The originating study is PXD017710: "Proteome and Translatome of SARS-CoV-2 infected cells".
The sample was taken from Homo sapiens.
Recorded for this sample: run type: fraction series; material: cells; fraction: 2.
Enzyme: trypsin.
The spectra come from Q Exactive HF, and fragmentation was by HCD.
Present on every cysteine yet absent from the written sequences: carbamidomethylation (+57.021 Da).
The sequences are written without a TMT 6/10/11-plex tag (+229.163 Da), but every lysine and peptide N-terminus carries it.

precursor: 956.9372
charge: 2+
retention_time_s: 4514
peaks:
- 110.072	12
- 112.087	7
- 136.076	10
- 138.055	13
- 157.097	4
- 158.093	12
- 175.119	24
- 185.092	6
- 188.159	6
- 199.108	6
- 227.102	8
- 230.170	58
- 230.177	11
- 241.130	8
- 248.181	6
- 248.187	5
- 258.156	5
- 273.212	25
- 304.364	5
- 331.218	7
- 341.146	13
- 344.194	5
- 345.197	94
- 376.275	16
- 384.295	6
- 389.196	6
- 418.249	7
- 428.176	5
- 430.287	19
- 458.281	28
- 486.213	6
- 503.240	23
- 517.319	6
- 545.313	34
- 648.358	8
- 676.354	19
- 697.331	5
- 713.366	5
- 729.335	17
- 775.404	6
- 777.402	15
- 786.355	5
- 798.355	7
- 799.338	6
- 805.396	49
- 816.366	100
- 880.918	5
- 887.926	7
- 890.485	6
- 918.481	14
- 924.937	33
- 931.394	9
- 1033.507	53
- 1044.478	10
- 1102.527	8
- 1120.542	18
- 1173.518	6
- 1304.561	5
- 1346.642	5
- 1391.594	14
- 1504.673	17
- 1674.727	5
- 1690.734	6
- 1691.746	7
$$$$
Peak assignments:
175.119 → y1+
345.197 → b1+
458.281 → b2+
545.313 → b3+
676.354 → b4+
805.396 → b5+
918.481 → b6+
1033.507 → b7+
1120.542 → b8+
1346.642 → b10+
158.093 → y1-NH3+
389.196 → y3-CH4SO+
503.240 → y4-CH4SO+
729.335 → y6-CH4SO+
816.366 → y7-CH4SO+
931.394 → y8-CH4SO+
1044.478 → y9-CH4SO+
1173.518 → y10-CH4SO+
1304.561 → y11-CH4SO+
1391.594 → y12-CH4SO+
1504.673 → y13-CH4SO+
1102.527 → b8-H2O+
430.287 → a2+
517.319 → a3+
648.358 → a4+
777.402 → a5+
890.485 → a6+
924.937 → parent-CH4SO++
341.146 → internal PEN
428.176 → internal SPEN
112.087 → Imm-R-NH3
230.170 → intact tag
Top hit: DISMEIDSPENM[Oxidation]MR
Confidence: 0.55
Could also be: DISMEIDSPENMM[Oxidation]R - 0.45
Precursor neutral mass: 1911.860 Da